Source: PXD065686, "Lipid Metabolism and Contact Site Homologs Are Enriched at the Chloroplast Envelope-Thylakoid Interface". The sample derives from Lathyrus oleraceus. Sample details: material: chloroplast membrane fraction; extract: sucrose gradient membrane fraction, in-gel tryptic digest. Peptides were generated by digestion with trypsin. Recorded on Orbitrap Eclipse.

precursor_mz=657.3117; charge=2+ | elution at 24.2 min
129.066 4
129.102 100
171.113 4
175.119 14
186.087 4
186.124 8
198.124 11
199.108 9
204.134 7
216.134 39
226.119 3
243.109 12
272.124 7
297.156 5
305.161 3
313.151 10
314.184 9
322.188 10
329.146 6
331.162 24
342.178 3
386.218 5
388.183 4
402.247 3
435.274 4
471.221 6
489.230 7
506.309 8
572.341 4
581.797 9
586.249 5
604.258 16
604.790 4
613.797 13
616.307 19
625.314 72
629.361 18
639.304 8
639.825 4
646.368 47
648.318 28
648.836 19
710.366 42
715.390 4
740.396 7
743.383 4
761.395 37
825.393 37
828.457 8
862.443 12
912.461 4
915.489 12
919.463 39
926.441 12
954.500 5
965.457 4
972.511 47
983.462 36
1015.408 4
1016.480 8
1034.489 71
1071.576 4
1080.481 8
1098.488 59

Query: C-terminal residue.
Arginine, i.e. R.

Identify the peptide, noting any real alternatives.
SKDGTN(+0.98)GM(+15.99)AIFR, probability 0.99

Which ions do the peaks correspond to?
y1 at 175.12, b2-H2O at 198.12, b2-NH3 at 199.11, b2 at 216.13, y2-NH3 at 305.16, b3-H2O at 313.15, y2 at 322.19, b3 at 331.16, b4 at 388.18, y3 at 435.27, b5-H2O at 471.22, b5 at 489.23, y4 at 506.31, y11-CH4SO 2+ at 581.80, b6-H2O at 586.25, b6 at 604.26, y11-H2O 2+ at 604.79, y11 2+ at 613.80, precursor-CH4SO 2+ at 625.31, y6-CH4SO at 646.37, y6 at 710.37, y7-CH4SO at 761.40, y7 at 825.39, y8-CH4SO at 862.44, y9-CH4SO at 919.46, y8 at 926.44, y9-H2O at 965.46, y9 at 983.46, y10-CH4SO at 1034.49, y10-H2O at 1080.48, y10 at 1098.49

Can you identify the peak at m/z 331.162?
The identity of the m/z 331.162 peak is b3: the first 3 residues (SKD), charge 1+.

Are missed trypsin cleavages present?
1, on the C-terminal side of K2.

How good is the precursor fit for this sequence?
+0.5 ppm, based on a calculated m/z of 657.3114.